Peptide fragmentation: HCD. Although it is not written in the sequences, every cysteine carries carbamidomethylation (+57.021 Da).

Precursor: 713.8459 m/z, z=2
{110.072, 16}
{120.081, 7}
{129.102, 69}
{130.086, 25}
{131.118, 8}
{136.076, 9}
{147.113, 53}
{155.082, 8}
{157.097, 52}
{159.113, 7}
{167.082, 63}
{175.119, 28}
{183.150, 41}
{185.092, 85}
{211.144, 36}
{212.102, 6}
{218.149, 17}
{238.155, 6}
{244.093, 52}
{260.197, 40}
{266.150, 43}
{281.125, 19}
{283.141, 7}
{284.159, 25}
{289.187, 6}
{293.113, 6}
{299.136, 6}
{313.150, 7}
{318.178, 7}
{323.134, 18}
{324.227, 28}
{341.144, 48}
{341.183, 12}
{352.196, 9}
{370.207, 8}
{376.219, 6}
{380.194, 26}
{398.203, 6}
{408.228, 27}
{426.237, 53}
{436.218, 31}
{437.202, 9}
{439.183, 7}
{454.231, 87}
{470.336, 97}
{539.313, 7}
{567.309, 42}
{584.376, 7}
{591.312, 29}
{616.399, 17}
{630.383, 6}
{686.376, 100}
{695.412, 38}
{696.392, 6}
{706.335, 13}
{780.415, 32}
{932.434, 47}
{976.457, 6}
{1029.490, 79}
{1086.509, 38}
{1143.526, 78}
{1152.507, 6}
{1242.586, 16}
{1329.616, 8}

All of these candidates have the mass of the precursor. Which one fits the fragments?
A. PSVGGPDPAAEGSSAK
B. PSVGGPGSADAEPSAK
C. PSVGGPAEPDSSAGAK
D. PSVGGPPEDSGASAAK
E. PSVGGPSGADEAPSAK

D
Compare the matched b and y ions: 12 for A, 12 for B, 13 for C, 16 for D and 12 for E.

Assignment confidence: very strong
Annotation:
129.10: y1-18
130.09: y1-17
147.11: y1
155.08: int. GP
157.10: a2
167.08: b2-18
185.09: b2
212.10: int. GGP
218.15: y2
266.15: b3-18
284.16: b3
289.19: y3
341.18: b4
370.21: a5
376.22: y4
380.19: b5-18
398.20: b5
439.18: int. PPED
591.31: y7
706.34: y8
932.43: y10
1029.49: y11
1086.51: y12
1143.53: y13
1242.59: y14
1329.62: y15